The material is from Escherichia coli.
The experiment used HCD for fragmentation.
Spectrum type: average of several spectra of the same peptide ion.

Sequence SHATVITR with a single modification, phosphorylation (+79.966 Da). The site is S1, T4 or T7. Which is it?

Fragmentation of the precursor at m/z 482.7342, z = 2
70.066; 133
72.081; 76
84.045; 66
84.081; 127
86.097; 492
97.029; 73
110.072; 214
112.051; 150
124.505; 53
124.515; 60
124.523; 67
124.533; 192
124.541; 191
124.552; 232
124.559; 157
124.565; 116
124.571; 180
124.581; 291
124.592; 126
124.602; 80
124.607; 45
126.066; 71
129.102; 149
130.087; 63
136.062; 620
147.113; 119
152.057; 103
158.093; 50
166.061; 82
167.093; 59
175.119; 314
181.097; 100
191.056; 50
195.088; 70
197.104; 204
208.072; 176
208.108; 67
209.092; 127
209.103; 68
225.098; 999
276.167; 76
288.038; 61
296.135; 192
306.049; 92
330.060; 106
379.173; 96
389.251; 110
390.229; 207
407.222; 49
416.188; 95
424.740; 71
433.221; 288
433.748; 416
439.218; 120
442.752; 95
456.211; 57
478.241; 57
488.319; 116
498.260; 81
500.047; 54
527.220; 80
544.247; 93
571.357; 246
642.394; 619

Assigned site T4: SHAT(ph)VITR. It is T4, and not S1, that fits b2 at 225.098, b3 at 296.135 and y7++ at 439.218. Agreement with y2 at 276.167, y3 at 389.251 and y4 at 488.319 is found for T4 but not for T7.

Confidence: 99%
Peaks accounted for: 72.081 [immonium V]; 86.097 [immonium L/I]; 110.072 [immonium H]; 158.093 [y1-NH3]; 175.119 [y1]; 197.104 [a2]; 209.103 [int HA]; 225.098 [b2]; 276.167 [y2]; 296.135 [b3]; 379.173 [b4-H3PO4]; 389.251 [y3]; 390.229 [y7-H3PO4++]; 433.748 [precursor-H3PO4++]; 439.218 [y7++]; 478.241 [b5-H3PO4]; 488.319 [y4]; 571.357 [y5-H3PO4]; 642.394 [y6-H3PO4]